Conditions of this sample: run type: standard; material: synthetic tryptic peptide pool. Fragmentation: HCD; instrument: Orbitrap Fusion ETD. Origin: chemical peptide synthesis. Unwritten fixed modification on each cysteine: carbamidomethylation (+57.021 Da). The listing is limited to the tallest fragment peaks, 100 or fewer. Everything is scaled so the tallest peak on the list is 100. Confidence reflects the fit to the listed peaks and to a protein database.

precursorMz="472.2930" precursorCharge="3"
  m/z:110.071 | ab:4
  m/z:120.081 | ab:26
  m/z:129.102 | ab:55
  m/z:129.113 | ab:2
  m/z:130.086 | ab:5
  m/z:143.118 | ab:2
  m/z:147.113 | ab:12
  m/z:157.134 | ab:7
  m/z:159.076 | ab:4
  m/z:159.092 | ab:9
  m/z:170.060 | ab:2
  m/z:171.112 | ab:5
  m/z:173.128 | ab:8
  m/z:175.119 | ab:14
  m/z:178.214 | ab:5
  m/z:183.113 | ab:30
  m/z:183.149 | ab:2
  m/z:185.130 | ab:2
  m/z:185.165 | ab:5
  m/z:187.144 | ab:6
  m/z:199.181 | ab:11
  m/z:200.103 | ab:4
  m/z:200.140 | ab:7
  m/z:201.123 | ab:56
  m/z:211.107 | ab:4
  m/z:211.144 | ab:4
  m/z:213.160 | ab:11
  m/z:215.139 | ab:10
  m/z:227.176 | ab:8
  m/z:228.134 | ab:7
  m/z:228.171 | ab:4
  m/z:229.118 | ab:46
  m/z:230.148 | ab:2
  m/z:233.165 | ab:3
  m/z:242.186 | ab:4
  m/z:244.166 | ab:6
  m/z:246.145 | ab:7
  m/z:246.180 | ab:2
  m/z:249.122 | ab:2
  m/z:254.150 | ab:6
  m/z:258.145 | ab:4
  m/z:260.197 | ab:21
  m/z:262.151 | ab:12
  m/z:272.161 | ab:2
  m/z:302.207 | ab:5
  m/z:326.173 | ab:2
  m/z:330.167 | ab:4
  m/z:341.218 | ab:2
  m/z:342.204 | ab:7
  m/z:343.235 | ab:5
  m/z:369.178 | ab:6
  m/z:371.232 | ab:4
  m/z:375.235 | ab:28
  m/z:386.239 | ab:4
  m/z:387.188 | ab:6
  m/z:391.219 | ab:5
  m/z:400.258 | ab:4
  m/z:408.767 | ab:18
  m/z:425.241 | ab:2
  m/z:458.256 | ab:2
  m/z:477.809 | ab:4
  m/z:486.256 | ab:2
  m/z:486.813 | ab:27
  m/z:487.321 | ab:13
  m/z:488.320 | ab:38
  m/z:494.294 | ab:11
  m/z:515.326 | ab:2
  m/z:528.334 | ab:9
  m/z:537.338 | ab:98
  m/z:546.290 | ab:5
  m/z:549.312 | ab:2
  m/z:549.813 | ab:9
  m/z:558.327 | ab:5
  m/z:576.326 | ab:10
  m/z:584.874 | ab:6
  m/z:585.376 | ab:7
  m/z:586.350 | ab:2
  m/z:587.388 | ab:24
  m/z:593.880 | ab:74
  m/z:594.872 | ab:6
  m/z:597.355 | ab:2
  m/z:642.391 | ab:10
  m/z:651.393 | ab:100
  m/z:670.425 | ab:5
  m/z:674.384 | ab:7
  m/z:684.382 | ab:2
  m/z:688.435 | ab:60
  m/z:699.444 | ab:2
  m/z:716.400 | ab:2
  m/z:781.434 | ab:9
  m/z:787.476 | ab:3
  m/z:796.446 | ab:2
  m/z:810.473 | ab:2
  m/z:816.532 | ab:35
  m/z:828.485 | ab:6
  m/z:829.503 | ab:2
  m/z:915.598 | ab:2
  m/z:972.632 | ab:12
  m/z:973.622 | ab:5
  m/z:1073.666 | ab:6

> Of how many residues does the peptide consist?
Peptide length = 13 residues.

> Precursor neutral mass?
The value is 1413.857 Da, the product of (m/z − 1.00728) and 3.

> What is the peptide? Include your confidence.
* LDITGVKTVLISR [near certain, 99%]

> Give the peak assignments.
129.113 (imm. R); 159.076 (int TG); 175.119 (y1); 185.165 (int VL-CO); 187.144 (int IT-CO); 199.181 (int LI-CO); 201.123 (a2); 211.107 (b2-H2O); 213.160 (int VL); 215.139 (int IT); 227.176 (int LI); 228.171 (int VK); 229.118 (b2); 230.148 (int KT); 254.150 (int ITG-H2O); 258.145 (int TGV); 262.151 (y2); 272.161 (int ITG); 330.167 (int DIT); 342.204 (b3); 371.232 (int ITGV); 375.235 (y3); 386.239 (int TGVK); 387.188 (int DITG); 400.258 (y7-NH3^2+); 408.767 (y7^2+); 425.241 (b4-H2O); 477.809 (y9-H2O^2+); 486.813 (y9^2+); 487.321 (y9^2+ isotope); 488.320 (y4); 528.334 (y10-H2O^2+); 537.338 (y10^2+); 584.874 (y11-H2O^2+); 585.376 (y11-H2O^2+ isotope); 587.388 (y5); 593.880 (y11^2+); 642.391 (y12-H2O^2+); 651.393 (y12^2+); 670.425 (y6-H2O); 688.435 (y6); 810.473 (b8-H2O); 816.532 (y7); 828.485 (b8); 829.503 (b8 isotope); 915.598 (y8); 1073.666 (y10)

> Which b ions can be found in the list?
b2, b3 and b8.

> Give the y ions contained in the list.
y1, y2, y3, y4, y5, y6, y7, y8, y9, y10, y11 and y12.